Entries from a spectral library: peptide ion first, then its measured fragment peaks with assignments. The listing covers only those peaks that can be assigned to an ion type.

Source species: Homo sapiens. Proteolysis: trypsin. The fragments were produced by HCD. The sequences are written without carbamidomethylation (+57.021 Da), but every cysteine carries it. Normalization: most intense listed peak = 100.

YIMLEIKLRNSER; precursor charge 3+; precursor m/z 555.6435
```text
136.076 [41] immonium Y
175.119 [9] y1+
215.140 [1] LE-CO internal
217.136 [6] IM-CO internal
243.134 [1] LE internal
245.131 [3] IM internal
249.160 [100] a2+
277.155 [33] b2+
408.193 [5] b3+
505.235 [1] y4+
508.304 [4] y8++
572.826 [6] y9++
629.368 [12] y10++
685.885 [1] y11-H2O++
686.372 [2] y11-NH3++
686.874 [3] y11-NH3++ 13C
694.888 [63] y11++
751.429 [6] y12++
```
Confidence: confident

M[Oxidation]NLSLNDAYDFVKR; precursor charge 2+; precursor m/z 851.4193
```text
120.082 [12] immonium F
136.076 [13] immonium Y
173.130 [3] LS-CO internal
175.119 [26] y1+
198.088 [14] b2-CH4SO+
201.124 [3] LS internal
228.137 [3] NL internal
245.060 [6] b2-NH3+
262.087 [99] b2+
301.115 [3] NDA internal
303.213 [14] y2+
311.173 [18] b3-CH4SO+
347.174 [6] a3+
357.159 [4] b3-H2O+
358.144 [5] b3-NH3+
375.171 [69] b3+
402.284 [6] y3+
444.192 [18] b4-H2O+
445.178 [5] b4-NH3+
462.202 [14] b4+
549.352 [37] y4+
720.880 [11] y12++
819.423 [42] precursor-CH4SO++
819.921 [50] precursor-CH4SO++ 13C
827.437 [24] y6+
842.419 [7] precursor-H2O++
898.490 [34] y7+
1013.510 [28] y8+
1127.552 [71] y9+
1240.632 [46] y10+
1310.652 [7] y11-NH3+
1327.667 [100] y11+
1440.748 [21] y12+
```
Confidence: confident

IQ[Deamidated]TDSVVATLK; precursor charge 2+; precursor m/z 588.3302
```text
84.082 [4] immonium K-NH3
86.097 [100] immonium L/I
88.040 [3] immonium D
129.103 [9] y1-H2O+
130.087 [4] y1-NH3+
145.097 [1] AT-CO internal
147.113 [11] y1+
173.092 [3] AT internal
175.072 [6] DS-CO internal
185.056 [1] DS-H2O internal
187.109 [1] SV internal
199.071 [1] TD-H2O internal
203.067 [2] DS internal
215.139 [50] a2+
217.081 [5] TD internal
243.134 [40] b2+
260.197 [3] y2+
272.159 [1] VAT internal
286.176 [1] SVV internal
304.115 [1] TDS internal
344.182 [1] b3+
361.245 [8] y3+
403.185 [1] TDSV internal
414.267 [1] y4-H2O+
432.282 [10] y4+
531.352 [12] y5+
630.414 [4] y6+
717.451 [9] y7+
832.480 [6] y8+
915.512 [1] y9-H2O+
933.527 [33] y9+
1044.564 [5] y10-H2O+
1062.573 [8] y10+
```
Confidence: confident